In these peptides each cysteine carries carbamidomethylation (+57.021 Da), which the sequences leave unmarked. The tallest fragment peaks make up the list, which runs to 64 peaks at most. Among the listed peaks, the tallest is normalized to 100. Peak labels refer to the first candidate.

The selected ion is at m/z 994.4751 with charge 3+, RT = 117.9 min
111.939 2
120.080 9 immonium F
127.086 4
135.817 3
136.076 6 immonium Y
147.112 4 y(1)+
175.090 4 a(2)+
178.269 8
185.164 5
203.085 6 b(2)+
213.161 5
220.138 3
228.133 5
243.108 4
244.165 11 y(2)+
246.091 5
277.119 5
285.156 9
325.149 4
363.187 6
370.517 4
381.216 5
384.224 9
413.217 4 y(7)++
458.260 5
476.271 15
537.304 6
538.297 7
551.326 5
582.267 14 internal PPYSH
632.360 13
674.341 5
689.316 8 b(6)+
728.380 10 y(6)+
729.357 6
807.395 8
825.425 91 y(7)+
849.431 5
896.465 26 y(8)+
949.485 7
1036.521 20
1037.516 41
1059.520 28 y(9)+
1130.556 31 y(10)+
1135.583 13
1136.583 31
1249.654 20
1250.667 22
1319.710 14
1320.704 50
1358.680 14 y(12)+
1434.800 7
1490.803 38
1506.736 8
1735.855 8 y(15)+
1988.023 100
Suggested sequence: AMMNQLTVDELTEFEVAYAPPYSHPK (prob. 0.90)
Calculated mass: 2980.3987 Da | Mass error: +1.6 ppm | Intensity explained: 34% | Protein match: Coenzyme A disulfide reductase (cdr, Q99VC0) | Taxon: Staphylococcus aureus | Measured neutral mass: 2980.403 Da | Order taken from the database: A1-M2, M3-L6, T7-L11, T12-F14, E15-V16, P21-H24
Further peaks fit a co-eluting peptide: VLNGLGIALVSTSEGVITDK (2+, m/z 993.56): 213.161 -> b(2)+, 363.187 -> y(3)+, 384.224 -> b(4)+, 476.271 -> y(4)+, 632.360 -> y(6)+, 949.485 -> y(9)+, 1036.521 -> y(10)+, 1135.583 -> y(11)+, 1319.710 -> y(13)+

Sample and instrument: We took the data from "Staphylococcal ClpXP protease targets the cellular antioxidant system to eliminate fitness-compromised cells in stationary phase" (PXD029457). Sample species: Staphylococcus aureus. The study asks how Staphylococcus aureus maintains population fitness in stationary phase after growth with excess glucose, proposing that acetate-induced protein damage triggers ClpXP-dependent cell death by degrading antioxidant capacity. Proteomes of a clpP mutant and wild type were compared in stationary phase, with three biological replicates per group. The protein sample was treated with trypsin for digestion. For these measurements the instrument was Orbitrap Fusion Lumos.